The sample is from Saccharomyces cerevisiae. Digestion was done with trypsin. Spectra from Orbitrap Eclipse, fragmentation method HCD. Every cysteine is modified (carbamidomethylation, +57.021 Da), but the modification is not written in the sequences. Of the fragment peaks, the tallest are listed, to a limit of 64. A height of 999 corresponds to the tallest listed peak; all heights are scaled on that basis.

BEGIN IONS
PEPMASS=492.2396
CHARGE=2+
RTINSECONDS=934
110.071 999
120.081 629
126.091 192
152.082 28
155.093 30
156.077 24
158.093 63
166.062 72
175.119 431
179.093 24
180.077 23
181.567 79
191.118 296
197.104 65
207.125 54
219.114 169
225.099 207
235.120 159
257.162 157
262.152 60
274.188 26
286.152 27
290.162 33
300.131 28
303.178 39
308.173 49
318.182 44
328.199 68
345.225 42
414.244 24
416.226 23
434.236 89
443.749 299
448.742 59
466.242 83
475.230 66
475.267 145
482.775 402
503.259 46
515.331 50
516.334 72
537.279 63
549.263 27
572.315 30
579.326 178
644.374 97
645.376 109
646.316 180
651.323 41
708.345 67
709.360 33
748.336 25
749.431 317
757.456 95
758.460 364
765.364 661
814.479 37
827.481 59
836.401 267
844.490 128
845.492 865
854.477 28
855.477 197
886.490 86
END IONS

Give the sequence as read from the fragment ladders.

The precursor ion at m/z 492.2396 carries charge 2+, so its neutral mass is 982.465 Da.

Reading from the C-terminal end, the y series starts at water plus a proton (19.018):
y1 175.119: +156.101 = R
y2 303.178: +128.059 = Q
y3 466.242: +163.064 = Y
y4 537.279: +71.037 = A
y5 651.323: +114.044 = N
y6 708.345: +57.022 = G
y7 765.364: +57.019 = G
y8 836.401: +71.037 = A
From: last y ion; to: whole peptide (MH+); difference: 147.07 = F

Peptide matched to the spectrum: FAGGNAYQR, computed mass 982.462 Da.

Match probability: 0.99
Fragment assignments: 175.119: y1, 303.178: y2, 466.242: y3, 537.279: y4, 651.323: y5, 708.345: y6, 765.364: y7, 836.401: y8, 219.114: b2, 158.093: y1-NH3, 286.152: y2-NH3, 748.336: y7-NH3, 191.118: a2, 300.131: int. AGGN, 120.081: immonium F